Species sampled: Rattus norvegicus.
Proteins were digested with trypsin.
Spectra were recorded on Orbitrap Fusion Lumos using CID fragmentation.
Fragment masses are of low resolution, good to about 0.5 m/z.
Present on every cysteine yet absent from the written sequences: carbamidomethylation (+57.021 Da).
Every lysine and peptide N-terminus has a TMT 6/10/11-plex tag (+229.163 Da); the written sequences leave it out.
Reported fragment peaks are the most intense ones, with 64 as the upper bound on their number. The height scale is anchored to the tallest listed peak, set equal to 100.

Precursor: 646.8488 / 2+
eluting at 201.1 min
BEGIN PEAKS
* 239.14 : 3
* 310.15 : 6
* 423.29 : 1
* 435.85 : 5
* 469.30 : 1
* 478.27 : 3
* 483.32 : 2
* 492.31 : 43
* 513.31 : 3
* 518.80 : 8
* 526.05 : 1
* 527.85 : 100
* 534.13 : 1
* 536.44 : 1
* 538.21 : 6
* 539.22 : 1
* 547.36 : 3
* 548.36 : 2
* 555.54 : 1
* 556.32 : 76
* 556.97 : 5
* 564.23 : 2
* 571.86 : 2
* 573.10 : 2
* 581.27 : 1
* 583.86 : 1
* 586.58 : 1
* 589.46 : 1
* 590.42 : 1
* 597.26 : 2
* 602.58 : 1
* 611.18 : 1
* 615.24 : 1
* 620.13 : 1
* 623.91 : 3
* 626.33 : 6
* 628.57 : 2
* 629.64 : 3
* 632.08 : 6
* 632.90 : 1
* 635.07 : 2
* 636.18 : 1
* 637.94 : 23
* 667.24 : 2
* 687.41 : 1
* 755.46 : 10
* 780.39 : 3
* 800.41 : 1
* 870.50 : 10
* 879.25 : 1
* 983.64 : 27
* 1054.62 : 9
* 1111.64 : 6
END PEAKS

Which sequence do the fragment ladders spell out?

The precursor's neutral mass is 1291.683 Da, given m/z 646.8488 and charge 2+.

With water plus a proton (19.018) as the starting point, the y ladder from the C-terminus reads:
y2 239.14: +220.12 = a gap that could be G + Y
y3 310.15: +71.01 = A
y5 538.21: +228.06 = a gap that could be D + L/I, or E + V, or M + P, or N + N
y7 780.39: +242.18 = a gap that could be E + L/I, or N + Q
MH+ minus the last y ion: 512.30 = a gap that could be P + W, after taking off the terminal +229.16

For the b series, read from the N-terminus and start from a proton (1.007):
b? 513.31: +512.30 = a gap that could be P + W, after taking off the terminal +229.16
b? 626.33: +113.02 = L/I
b? 755.46: +129.13 = E
b? 870.50: +115.04 = D
b? 983.64: +113.14 = L/I
b? 1054.62: +70.98 = A
b? 1111.64: +57.02 = G
From the end of the b ladder to the whole peptide (MH+, less water): 163.04 = Y

So far the sequence reads {512.30}LEDLAGY, with masses in place of the unread parts. Each L may be isoleucine.

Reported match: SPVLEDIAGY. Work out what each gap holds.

512.30: [TMT6plex]-SPV, 512.316 by calculation
Calculated mass 1291.686 Da; observed 1291.683 Da.

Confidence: 99%
Identified fragments:
* 239.14 = y2
* 310.15 = y3
* 538.21 = y5
* 780.39 = y7
* 513.31 = b3
* 626.33 = b4
* 755.46 = b5
* 870.50 = b6
* 983.64 = b7
* 1054.62 = b8
* 1111.64 = b9
* 637.94 = precursor-H2O 2+
* 539.22 = y5 M+1